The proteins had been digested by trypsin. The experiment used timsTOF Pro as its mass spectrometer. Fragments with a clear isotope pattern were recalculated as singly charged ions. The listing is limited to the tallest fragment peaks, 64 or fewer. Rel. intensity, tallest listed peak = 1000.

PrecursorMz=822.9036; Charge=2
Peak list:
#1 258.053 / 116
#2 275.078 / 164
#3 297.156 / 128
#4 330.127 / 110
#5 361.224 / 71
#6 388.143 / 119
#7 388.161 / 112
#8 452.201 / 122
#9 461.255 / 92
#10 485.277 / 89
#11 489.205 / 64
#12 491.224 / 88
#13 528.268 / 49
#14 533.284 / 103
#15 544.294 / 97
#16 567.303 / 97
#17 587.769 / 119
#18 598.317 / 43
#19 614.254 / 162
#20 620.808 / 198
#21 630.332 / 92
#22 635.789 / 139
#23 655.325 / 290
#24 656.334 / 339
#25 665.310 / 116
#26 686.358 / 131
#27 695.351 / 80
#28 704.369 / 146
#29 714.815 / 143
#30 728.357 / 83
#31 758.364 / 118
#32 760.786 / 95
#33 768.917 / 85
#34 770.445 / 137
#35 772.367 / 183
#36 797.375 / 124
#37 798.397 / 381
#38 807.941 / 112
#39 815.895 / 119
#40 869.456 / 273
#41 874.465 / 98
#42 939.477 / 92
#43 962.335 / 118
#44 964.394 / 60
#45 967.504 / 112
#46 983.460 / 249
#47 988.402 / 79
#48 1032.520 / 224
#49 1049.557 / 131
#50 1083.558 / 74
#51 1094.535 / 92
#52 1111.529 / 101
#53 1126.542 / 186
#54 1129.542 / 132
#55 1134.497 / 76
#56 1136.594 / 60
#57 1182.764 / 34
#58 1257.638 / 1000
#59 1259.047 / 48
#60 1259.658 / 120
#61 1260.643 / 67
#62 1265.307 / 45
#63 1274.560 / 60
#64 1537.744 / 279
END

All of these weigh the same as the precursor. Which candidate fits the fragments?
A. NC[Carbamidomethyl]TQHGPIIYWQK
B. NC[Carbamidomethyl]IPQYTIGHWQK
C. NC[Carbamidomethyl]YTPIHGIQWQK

B; NC[Carbamidomethyl]IPQYTIGHWQK.

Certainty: secure, 99%
Matched peaks:
  461.26 y3
  598.32 y4
  655.33 y5
  869.46 y7
  1032.52 y8
  1257.64 y10
  275.08 b2
  388.16 b3
  620.81 y10-NH3++
  258.05 b2-NH3
  452.20 int HWQ